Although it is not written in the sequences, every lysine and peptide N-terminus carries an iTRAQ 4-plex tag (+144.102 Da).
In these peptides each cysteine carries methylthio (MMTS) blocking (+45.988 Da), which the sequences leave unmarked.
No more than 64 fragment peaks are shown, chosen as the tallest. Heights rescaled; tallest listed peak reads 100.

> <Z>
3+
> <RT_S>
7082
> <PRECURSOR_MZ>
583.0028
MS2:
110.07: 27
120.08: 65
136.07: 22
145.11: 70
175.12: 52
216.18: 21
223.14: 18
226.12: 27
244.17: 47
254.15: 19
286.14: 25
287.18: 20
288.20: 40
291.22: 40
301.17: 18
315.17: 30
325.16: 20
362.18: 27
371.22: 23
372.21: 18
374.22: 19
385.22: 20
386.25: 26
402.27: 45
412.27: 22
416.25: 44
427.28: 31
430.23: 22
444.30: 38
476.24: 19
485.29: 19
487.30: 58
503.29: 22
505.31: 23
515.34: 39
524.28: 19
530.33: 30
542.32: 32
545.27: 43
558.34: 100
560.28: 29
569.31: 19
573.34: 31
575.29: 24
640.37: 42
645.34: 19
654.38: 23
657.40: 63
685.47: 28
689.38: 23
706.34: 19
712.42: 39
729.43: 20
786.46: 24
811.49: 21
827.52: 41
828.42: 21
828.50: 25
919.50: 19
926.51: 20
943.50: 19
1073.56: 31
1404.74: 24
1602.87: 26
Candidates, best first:
#1 VVSGAVFDVAVDLRR (0.99)
Mods: only the fixed ones
Calculated mass: 1745.9910 Da
Matched intensity: 42%
Observed mass: 1745.987 Da
Order taken from the database: S3-G4, F7-D8, A10-D12, L13-R14
Fragment assignments:
m/z 175.12: y1
m/z 444.30: y3
m/z 729.43: y6
m/z 828.50: y7
m/z 1404.74: y13
m/z 244.17: b1
m/z 487.30: b4
m/z 558.34: b5
m/z 657.40: b6
m/z 919.50: b8
m/z 427.28: y3-17
m/z 712.42: y6-17
m/z 811.49: y7-17
m/z 926.51: y8-17
m/z 1073.56: y9-17
m/z 412.27: b3-18
m/z 786.46: b7-18
m/z 216.18: a1
m/z 385.22: int. DLR
m/z 120.08: immonium F
m/z 145.11: tag ion

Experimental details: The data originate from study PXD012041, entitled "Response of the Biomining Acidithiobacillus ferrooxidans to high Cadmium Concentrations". Sampled organism(s): Acidithiobacillus ferrooxidans ATCC 53993. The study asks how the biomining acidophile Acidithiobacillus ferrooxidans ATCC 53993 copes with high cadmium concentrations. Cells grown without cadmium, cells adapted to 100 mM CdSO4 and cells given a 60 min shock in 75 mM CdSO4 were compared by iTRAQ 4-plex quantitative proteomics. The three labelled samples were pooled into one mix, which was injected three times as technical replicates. Sample conditions: strain: ATCC 53993; material: cells; itraq mix: control (114), adapted to 100 mM CdSO4 (115), 60 min shock in 75 mM CdSO4 (116). Proteins were subjected to digestion with trypsin. Instrument of acquisition: TripleTOF 5600.